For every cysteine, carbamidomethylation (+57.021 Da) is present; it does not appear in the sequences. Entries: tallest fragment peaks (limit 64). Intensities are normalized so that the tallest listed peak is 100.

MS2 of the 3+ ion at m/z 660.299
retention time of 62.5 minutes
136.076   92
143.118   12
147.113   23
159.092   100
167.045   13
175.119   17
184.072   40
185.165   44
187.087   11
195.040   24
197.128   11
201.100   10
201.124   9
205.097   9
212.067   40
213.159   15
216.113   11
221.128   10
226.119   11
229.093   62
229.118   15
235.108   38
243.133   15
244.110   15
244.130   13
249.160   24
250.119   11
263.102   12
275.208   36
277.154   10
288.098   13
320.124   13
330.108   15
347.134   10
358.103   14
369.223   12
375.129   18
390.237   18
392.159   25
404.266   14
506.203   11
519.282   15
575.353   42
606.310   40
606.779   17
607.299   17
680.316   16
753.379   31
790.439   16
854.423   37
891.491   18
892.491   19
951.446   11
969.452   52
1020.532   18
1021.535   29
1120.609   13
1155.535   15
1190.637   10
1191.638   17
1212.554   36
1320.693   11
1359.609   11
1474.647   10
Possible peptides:
1. NNYLDFGWDTFSEDKK (99%)
Mods: none; Elemental formula: C90H123N21O30; Monoisotopic mass: 1977.8745 Da; Intensity explained: 63%; Observed mass: 1977.875 Da; Stretches of unproven order: none
Annotated peaks:
* 147.11 = y1
* 275.21 = y2
* 390.24 = y3
* 519.28 = y4
* 606.31 = y5
* 753.38 = y6
* 854.42 = y7
* 969.45 = y8
* 1155.54 = y9
* 1212.55 = y10
* 606.78 = y10++
* 1359.61 = y11
* 680.32 = y11++
* 1474.65 = y12
* 229.09 = b2
* 392.16 = b3
* 951.45 = y8-H2O
* 212.07 = b2-NH3
* 375.13 = b3-NH3
* 201.10 = a2
* 201.12 = LD-CO internal
* 205.10 = FG internal
* 216.11 = GW-CO internal
* 229.12 = LD internal
* 235.11 = FS internal
* 244.11 = GW internal
* 244.13 = DK internal
* 249.16 = YL-CO internal
* 263.10 = DF internal
* 277.15 = YL internal
* 320.12 = DFG internal
* 506.20 = DFGW internal
* 136.08 = immonium Y
* 159.09 = immonium W

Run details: The sample was obtained from Phaeodactylum tricornutum. Experimental condition: material: cells. Proteins were subjected to digestion with trypsin. Spectrometer: Q Exactive Plus.